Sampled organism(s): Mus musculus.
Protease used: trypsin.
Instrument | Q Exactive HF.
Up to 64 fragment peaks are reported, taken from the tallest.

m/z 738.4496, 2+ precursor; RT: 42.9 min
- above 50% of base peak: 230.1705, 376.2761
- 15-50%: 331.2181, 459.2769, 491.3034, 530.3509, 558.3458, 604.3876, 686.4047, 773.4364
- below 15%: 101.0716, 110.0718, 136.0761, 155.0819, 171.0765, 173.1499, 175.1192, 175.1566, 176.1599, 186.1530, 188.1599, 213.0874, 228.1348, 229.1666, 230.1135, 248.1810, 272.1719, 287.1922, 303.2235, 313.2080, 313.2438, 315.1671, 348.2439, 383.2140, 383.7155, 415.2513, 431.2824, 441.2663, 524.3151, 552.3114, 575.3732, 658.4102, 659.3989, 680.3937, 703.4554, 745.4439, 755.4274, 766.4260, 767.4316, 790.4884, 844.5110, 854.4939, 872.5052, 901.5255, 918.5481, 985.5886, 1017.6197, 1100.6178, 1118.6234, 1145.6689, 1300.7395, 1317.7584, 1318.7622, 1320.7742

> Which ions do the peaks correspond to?
376.2761 y1
491.3034 y2
604.3876 y3
703.4554 y4
790.4884 y5
918.5481 y6
1017.6197 y7
1145.6689 y8
331.2181 b1
459.2769 b2
558.3458 b3
686.4047 b4
773.4364 b5
872.5052 b6
985.5886 b7
1100.6178 b8
901.5255 y6-NH3
441.2663 b2-H2O
755.4274 b5-H2O
854.4939 b6-H2O
303.2235 a1
431.2824 a2
530.3509 a3
658.4102 a4
745.4439 a5
844.5110 a6
228.1348 internal QV
315.1671 internal VQS
101.0716 immonium Q
230.1705 whole tag

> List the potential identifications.
(+229.16)-TQVQSVIDK(+229.16)
Chance of being right: 99%

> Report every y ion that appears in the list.
y1, y2, y3, y4, y5, y6, y7 and y8.

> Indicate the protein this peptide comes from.
Apolipoprotein A-I (Apoa1, Q00623), residues 248 to 256.

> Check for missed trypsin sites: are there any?
Missed cleavages: none.